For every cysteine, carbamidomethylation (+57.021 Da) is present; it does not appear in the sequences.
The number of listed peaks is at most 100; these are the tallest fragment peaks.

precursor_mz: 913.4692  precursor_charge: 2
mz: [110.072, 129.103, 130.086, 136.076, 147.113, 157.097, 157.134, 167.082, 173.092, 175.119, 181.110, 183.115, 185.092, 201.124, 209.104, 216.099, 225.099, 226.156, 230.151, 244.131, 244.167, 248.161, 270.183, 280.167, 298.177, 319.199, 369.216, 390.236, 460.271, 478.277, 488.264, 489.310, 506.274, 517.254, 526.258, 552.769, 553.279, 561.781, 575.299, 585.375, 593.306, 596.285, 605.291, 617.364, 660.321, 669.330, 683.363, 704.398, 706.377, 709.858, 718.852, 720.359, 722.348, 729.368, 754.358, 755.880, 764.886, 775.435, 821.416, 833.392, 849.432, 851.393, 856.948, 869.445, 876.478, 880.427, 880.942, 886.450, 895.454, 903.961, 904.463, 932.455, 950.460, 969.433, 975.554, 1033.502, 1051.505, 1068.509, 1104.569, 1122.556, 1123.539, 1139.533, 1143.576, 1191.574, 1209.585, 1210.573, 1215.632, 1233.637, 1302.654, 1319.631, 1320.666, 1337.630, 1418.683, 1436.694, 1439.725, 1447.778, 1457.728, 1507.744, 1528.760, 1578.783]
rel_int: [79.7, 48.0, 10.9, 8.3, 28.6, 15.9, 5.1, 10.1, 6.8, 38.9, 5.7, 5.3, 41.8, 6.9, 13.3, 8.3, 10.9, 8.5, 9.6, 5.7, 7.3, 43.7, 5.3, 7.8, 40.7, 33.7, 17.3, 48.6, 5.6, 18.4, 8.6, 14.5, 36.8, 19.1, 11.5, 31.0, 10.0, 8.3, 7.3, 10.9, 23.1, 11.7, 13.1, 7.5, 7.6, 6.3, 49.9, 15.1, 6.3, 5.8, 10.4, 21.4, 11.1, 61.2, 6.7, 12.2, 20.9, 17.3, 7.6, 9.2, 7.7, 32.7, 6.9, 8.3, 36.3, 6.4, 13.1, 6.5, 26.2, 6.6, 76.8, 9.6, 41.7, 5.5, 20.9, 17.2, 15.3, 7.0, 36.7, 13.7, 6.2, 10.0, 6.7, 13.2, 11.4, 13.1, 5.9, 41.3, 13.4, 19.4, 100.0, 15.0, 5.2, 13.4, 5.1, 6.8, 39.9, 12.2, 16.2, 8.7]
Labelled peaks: 147.113 -> y(1) +K, 248.161 -> y(2) +T, 319.199 -> y(3) +A, 390.236 -> y(4) +A, 489.310 -> y(5) +V, 617.364 -> y(6) +Q, 704.398 -> y(7) +S, 775.435 -> y(8) +A, 876.478 -> y(9) +T, 975.554 -> y(10) +V, 1233.637 -> y(12) +EE, 1320.666 -> y(13) +S, 1457.728 -> y(14) +H, 729.368 -> y(14) 2+, 1528.760 -> y(15) +A, 764.886 -> y(15) 2+, 856.948 -> y(17) 2+ +AL, 185.092 -> b(2) +(+42.01)-AA, 298.177 -> b(3) +L, 369.216 -> b(4) +A, 506.274 -> b(5) +H, 593.306 -> b(6) +S, 722.348 -> b(7) +E, 851.393 -> b(8) +E, 950.460 -> b(9) +V, 1051.505 -> b(10) +T, 526.258 -> b(10) 2+, 1122.556 -> b(11) +A, 561.781 -> b(11) 2+, 1209.585 -> b(12) +S, 605.291 -> b(12) 2+, 1337.630 -> b(13) +Q, 669.330 -> b(13) 2+, 1436.694 -> b(14) +V, 718.852 -> b(14) 2+, 1507.744 -> b(15) +A, 1578.783 -> b(16) +A, 129.103 -> y(1)-H2O, 130.086 -> y(1)-NH3, 230.151 -> y(2)-H2O, 1215.632 -> y(12)-H2O, 1302.654 -> y(13)-H2O, 1439.725 -> y(14)-H2O, 720.359 -> y(14)-H2O 2+, 755.880 -> y(15)-H2O 2+, 167.082 -> b(2)-H2O, 280.167 -> b(3)-H2O, 488.264 -> b(5)-H2O, 575.299 -> b(6)-H2O, 932.455 -> b(9)-H2O, 1033.502 -> b(10)-H2O, 517.254 -> b(10)-H2O 2+, 552.769 -> b(11)-H2O 2+, 1191.574 -> b(12)-H2O, 596.285 -> b(12)-H2O 2+, 1319.631 -> b(13)-H2O, 660.321 -> b(13)-H2O 2+, 1418.683 -> b(14)-H2O, 709.858 -> b(14)-H2O 2+, 157.097 -> a(2), 270.183 -> a(3), 478.277 -> a(5), 904.463 -> parent-H2O 2+, 173.092 -> internal-TA, 181.110 -> internal-AH-CO, 183.115 -> internal-VT-H2O, 201.124 -> internal-VT, 209.104 -> internal-AH, 216.099 -> internal-SQ, 225.099 -> internal-HS, 244.131 -> internal-AAT, 110.072 -> Imm-H
Putative IDs: {"(+42.01)-AALAHSEEVTASQVAATK": "toss-up"}
Neutral mass: 1824.924 Da

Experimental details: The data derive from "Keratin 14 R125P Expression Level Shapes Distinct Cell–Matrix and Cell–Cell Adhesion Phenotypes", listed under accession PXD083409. The sample was obtained from Homo sapiens. Cells grown 72 h, crosslinked with DTBP, lysed in RIPA, cell bodies washed off, adhesion complexes scraped, acetone-precipitated, in-gel trypsin digested; nanoLC-MS/MS (UltiMate 3000, Q Exactive HF, 60 min gradient), Mascot/Scaffold spectral counting. Experimental condition: material: integrin adhesion complexes from keratinocytes; time: 72 h culture; extract: DTBP-crosslinked integrin adhesion complex isolation, in-gel trypsin digestion. Digest: trypsin. The spectra were recorded on Q Exactive HF.